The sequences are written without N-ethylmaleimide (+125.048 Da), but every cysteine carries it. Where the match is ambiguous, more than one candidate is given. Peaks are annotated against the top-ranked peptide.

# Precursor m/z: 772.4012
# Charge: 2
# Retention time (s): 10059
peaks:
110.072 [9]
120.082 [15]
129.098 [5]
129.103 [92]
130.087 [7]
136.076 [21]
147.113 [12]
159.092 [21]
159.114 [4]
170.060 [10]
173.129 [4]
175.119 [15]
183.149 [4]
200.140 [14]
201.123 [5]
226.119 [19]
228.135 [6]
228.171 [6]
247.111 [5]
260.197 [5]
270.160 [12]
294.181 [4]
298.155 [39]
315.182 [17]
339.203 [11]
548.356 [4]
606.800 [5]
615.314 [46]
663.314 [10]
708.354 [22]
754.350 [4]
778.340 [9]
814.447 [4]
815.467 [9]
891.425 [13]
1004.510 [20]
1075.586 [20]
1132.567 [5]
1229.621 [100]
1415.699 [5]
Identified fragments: 175.119 (y1 +R), 663.314 (y5), 778.340 (y6 +D), 891.425 (y7 +I), 1004.510 (y8 +L), 1132.567 (y9 +Q), 1229.621 (y10 +P), 615.314 (y10 2+), 1415.699 (y11 +W), 708.354 (y11 2+), 315.182 (b2 +KW), 606.800 (y10-NH3 2+), 298.155 (b2-NH3), 226.119 (internal PQ), 339.203 (internal PQL), 159.092 (immonium W)
Candidate peptides: {"KWPQLIDEMVER": "99%"}
Mods: none
Elemental formula: C69H110N18O20S
Precursor mass error: +0.9 ppm
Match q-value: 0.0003
Protein match: Exportin-2 (Cse1, Q9XZU1)
Protein positions: 129-140
Organism: Drosophila melanogaster

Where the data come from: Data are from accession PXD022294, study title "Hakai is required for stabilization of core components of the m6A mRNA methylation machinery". The sample derives from Drosophila melanogaster. The sample: strain: S2R+; material: cells; genotype: control knockdown (lacZ dsRNA). The peptides result from digestion with trypsin. The peptide ions were fragmented by HCD; the mass spectrometer was Q Exactive Plus.